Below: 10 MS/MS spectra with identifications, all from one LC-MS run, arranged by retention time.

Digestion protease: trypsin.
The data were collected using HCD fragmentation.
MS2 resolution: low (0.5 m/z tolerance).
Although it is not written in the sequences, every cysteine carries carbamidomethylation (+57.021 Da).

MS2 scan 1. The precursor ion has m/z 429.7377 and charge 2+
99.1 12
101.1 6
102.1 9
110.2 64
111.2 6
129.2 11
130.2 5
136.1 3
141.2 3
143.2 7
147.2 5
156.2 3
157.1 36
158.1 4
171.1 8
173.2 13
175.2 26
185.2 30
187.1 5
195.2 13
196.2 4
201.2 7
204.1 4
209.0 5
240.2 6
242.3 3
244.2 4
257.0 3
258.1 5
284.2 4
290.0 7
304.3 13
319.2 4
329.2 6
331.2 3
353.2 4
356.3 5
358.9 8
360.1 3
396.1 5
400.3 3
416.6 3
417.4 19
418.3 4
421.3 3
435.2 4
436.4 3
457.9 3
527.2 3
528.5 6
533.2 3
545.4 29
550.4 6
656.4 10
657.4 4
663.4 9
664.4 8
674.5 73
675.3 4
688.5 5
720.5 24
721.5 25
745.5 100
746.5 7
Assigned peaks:
y1 +R: 175.2
y2 +E: 304.3
y3 +I: 417.4
y4 +Q: 545.4
y5 +E: 674.5
y6 +A: 745.5
b2 +IA: 185.2
y3-NH3: 400.3
a2 or y1-H2O: 157.1
y5-H2O or a6: 656.4
y3 M+1: 418.3
y5 M+1: 675.3
y6 M+1: 746.5
Best candidate: IAEQIER, firm, 99%
Share of listed intensity explained: 48% | Backbone bonds with an ion: 6 of 6 | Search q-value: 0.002 | Source protein: Small ribosomal subunit protein uS3 (rpsC, Q9RXJ6) | Precursor neutral mass: 857.461 Da

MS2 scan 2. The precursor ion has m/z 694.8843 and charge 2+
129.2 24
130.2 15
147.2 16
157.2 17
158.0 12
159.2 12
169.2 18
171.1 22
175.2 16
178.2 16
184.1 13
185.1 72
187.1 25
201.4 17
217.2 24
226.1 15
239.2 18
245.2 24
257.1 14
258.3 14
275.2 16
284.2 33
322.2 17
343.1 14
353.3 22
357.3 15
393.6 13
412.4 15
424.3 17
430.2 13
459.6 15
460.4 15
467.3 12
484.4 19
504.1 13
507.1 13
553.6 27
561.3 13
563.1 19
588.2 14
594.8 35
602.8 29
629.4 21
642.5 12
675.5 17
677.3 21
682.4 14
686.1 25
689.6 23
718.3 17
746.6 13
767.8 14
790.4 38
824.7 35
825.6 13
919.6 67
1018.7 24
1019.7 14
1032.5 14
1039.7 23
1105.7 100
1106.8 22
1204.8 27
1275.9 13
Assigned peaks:
y1 +K: 147.2
y2 +K: 275.2
y4 +AI: 459.6
y6 +SE: 675.5
y7 +D: 790.4
y8 +E: 919.6
y9 +V: 1018.7
y10 +S: 1105.7
y10^2+: 553.6
y11 +V: 1204.8
y12 +A: 1275.9
b2 +LA: 185.1
b3 +V: 284.2
y1-H2O: 129.2
y2-NH3: 258.3
b4-H2O: 353.3
a2: 157.2
p-H2O^2+: 686.1
y9 M+1: 1019.7
y10 M+1: 1106.8
Best candidate: LAVSVEDSEAIKK, firm, 99%
Share of listed intensity explained: 44% | Backbone bonds with an ion: 10 of 12 | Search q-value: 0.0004 | Source protein: Chaperonin GroEL (groEL, Q9RWQ9) | Precursor neutral mass: 1387.754 Da

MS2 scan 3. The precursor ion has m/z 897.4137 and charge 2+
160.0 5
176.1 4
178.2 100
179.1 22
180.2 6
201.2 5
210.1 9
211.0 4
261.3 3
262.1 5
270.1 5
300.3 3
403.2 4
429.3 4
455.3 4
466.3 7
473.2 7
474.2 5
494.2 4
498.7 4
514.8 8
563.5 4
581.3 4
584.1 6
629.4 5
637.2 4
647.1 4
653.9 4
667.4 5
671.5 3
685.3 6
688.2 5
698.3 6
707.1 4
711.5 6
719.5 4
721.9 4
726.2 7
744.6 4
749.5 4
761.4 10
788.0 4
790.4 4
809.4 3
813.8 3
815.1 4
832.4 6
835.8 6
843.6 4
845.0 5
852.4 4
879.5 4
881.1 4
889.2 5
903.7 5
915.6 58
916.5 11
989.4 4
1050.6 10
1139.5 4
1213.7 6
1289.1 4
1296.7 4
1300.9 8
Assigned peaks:
y7: 761.4
y8 +A: 832.4
y9 +A: 903.7
y10 +F: 1050.6
y11 +Y: 1213.7
y12 +S: 1300.9
b5: 494.2
b6 +S: 581.3
y4-H2O: 429.3
b6-H2O: 563.5
Best candidate: AAVDHSYFAAAQDTGNR, good, 90%
Share of listed intensity explained: 13% | Backbone bonds with an ion: 6 of 16 | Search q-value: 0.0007 | Source protein: Uncharacterized protein (DR_1768, Q9RTJ4) | Precursor neutral mass: 1792.813 Da

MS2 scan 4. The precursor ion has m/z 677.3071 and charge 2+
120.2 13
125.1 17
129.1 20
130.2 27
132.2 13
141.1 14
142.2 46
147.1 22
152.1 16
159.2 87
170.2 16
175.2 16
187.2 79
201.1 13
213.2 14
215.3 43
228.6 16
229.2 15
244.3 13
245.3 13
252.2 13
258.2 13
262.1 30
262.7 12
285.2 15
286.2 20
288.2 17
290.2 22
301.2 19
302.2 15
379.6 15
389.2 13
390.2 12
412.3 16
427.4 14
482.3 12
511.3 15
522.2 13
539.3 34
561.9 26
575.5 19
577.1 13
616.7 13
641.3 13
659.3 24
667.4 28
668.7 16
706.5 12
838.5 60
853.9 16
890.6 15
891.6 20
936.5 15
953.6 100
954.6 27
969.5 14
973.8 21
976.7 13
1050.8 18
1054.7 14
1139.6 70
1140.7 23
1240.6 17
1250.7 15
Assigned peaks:
y1 +K: 147.1
y2 +D: 262.1
y4 +NY: 539.3
y5 +Q: 667.4
y7 +GN: 838.5
y8 +D: 953.6
y9 +W: 1139.6
y10 +T: 1240.6
b2 +LT: 215.3
y1-H2O: 129.1
y1-NH3: 130.2
y4-NH3: 522.2
y8-NH3: 936.5
a2: 187.2
immonium W: 159.2
y8 M+1: 954.6
y9 M+1: 1140.7
Best candidate: LTWDGNQNYDK, firm, 99%
Share of listed intensity explained: 48% | Backbone bonds with an ion: 8 of 10 | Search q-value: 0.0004 | Source protein: Iron ABC transporter, periplasmic substrate-binding protein (DR_B0125, Q9RZK2) | Precursor neutral mass: 1352.600 Da

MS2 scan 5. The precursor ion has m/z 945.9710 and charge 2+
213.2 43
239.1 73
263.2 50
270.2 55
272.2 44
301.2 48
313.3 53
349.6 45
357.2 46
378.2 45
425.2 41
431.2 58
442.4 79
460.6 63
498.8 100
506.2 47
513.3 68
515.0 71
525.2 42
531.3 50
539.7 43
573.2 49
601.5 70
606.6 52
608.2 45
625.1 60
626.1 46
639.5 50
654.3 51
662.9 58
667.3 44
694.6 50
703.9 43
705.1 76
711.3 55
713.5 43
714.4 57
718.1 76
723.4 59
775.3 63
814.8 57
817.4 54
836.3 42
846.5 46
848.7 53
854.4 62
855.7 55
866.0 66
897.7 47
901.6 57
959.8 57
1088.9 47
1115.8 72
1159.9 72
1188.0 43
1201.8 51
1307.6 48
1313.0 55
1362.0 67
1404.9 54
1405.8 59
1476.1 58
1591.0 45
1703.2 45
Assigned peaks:
y4: 460.6
y8: 846.5
y10 +NQ: 1088.9
y11 +A: 1159.9
y14 +SGT: 1404.9
y15 +A: 1476.1
y14 M+1: 1405.8
Best candidate: INGMASGTANQDVTALTAR, good, 90%
Share of listed intensity explained: 11% | Backbone bonds with an ion: 6 of 18 | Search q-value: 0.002 | Source protein: SLH family protein (DR_1124, Q9RVA5) | Precursor neutral mass: 1889.927 Da

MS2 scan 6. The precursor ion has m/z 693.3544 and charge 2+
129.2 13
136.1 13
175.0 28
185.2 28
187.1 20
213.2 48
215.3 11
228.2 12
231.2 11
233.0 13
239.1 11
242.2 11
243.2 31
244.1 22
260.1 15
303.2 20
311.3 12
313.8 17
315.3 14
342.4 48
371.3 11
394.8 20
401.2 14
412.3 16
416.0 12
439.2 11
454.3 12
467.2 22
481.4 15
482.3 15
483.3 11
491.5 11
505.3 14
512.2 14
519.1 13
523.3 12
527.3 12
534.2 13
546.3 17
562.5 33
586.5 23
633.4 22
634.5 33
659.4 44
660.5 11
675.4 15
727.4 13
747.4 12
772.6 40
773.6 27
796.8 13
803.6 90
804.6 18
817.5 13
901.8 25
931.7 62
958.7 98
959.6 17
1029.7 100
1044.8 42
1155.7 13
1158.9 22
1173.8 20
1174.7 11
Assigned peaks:
y1 +R: 175.0
y3 +GA: 303.2
y5 +QD: 546.3
y6 +I: 659.4
y7 +L: 772.6
y8 +E: 901.8
y9 +G: 958.7
y10 +A: 1029.7
y11 +E: 1158.9
b3 +GGL: 228.2
b8: 727.4
y4-NH3: 401.2
b6-H2O: 467.2
y6 M+1: 660.5
y9 M+1: 959.6
Best candidate: GGLEAGELIQDGAR, firm, 99%
Share of listed intensity explained: 33% | Backbone bonds with an ion: 9 of 13 | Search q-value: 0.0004 | Source protein: MutT/nudix family protein (DR_0550, Q9RWW5) | Precursor neutral mass: 1384.694 Da

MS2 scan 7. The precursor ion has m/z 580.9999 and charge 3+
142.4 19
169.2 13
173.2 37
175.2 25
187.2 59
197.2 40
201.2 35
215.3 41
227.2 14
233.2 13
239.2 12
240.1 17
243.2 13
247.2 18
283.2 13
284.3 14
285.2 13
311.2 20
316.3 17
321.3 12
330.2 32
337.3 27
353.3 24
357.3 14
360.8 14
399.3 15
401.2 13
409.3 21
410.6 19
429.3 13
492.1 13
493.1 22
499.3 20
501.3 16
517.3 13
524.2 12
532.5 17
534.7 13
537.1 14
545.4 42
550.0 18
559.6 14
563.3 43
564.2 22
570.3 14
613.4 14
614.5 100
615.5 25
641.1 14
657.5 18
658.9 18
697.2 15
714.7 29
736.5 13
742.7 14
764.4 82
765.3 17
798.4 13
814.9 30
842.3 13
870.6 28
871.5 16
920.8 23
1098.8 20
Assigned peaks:
y1 +R: 175.2
y5: 517.3
y6 +P: 614.5
y8 +QK: 870.6
y10 +DL: 1098.8
y10^2+: 550.0
y13^2+ +DLT: 714.7
y14^2+ +V: 764.4
y15^2+ +T: 814.9
b4: 429.3
b2-H2O: 197.2
a2: 187.2
b2 or b4^2+: 215.3
y6 M+1: 615.5
Best candidate: ITVDLTDLQKPGTALR, firm, 99%
Share of listed intensity explained: 36% | Backbone bonds with an ion: 9 of 15 | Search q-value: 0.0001 | Source protein: Copper-binding protein MbnP-like domain-containing protein (DR_A0302, Q9RYL0) | Precursor neutral mass: 1739.978 Da

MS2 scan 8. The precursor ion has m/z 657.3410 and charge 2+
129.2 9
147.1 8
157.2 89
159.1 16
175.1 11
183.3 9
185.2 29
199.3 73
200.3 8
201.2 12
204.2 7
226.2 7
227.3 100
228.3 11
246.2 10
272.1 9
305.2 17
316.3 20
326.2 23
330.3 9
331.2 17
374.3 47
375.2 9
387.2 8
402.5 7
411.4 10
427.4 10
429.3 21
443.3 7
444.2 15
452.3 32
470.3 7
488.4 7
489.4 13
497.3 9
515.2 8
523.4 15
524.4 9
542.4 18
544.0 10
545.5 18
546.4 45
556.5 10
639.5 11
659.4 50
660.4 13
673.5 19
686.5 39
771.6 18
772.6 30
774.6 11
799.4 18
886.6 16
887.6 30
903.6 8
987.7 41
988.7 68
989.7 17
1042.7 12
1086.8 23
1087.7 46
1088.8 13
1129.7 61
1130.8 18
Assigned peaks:
y1 +K: 147.1
y2 +G: 204.2
y3 +T: 305.2
y4 +F: 452.3
y5 +A: 523.4
y6 +Y: 686.5
y7 +I: 799.4
y9 +DQ: 1042.7
y10 +S: 1129.7
b2 +AI: 185.2
b3 +S: 272.1
b4 +D: 387.2
b5 +Q: 515.2
y1-H2O: 129.2
b5-H2O: 497.3
a2: 157.2
y10 M+1: 1130.8
Best candidate: AISDQIYAFTGK, firm, 99%
Share of listed intensity explained: 28% | Backbone bonds with an ion: 10 of 11 | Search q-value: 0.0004 | Source protein: ABC transporter, periplasmic substrate-binding protein, putative (DR_1655, Q9RTV1) | Precursor neutral mass: 1312.667 Da

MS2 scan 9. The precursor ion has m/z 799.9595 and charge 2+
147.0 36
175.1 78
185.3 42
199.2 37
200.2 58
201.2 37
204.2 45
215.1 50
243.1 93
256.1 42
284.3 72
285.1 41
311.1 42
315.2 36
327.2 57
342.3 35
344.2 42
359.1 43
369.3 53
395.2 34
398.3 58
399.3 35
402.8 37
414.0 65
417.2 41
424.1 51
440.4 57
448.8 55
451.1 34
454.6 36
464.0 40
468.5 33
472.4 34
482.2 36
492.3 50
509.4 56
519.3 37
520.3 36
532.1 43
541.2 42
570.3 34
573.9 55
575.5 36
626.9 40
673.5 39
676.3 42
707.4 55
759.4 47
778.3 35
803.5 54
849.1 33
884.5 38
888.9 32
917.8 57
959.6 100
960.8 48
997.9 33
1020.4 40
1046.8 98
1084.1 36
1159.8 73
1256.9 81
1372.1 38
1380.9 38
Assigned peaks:
y1 +R: 175.1
y7: 803.5
y9 +GV: 959.6
y11 +IS: 1159.8
b3 +AAL: 256.1
b4 +L: 369.3
b5 +A: 440.4
y9 M+1: 960.8
Best candidate: AALLAISGVTEGDLIR, good, 90%
Share of listed intensity explained: 17% | Backbone bonds with an ion: 6 of 15 | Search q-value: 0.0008 | Source protein: DUF1517 domain-containing protein (DR_1616, Q9RTY3) | Precursor neutral mass: 1597.904 Da

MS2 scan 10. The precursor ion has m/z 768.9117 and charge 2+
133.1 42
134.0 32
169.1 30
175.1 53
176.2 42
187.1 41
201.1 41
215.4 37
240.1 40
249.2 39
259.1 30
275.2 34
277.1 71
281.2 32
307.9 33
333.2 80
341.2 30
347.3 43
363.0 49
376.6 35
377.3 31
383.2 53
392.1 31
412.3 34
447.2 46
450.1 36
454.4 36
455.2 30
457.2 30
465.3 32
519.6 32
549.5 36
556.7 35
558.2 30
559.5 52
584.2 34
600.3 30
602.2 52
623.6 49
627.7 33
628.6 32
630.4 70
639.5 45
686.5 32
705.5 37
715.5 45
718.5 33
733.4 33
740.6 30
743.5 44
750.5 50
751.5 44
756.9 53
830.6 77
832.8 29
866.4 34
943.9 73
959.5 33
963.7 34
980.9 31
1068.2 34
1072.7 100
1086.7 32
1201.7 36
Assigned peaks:
y3 +DAK: 333.2
y5 +LL: 559.5
y6 +A: 630.4
y7 +L: 743.5
y8 +S: 830.6
y10 +EL: 1072.7
y11 +E: 1201.7
b4: 465.3
b4-H2O: 447.2
Best candidate: STFEELSLALLDAK, firm, 99%
Share of listed intensity explained: 20% | Backbone bonds with an ion: 7 of 13 | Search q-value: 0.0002 | Source protein: Citrate synthase (gltA, Q9RWB2) | Precursor neutral mass: 1535.809 Da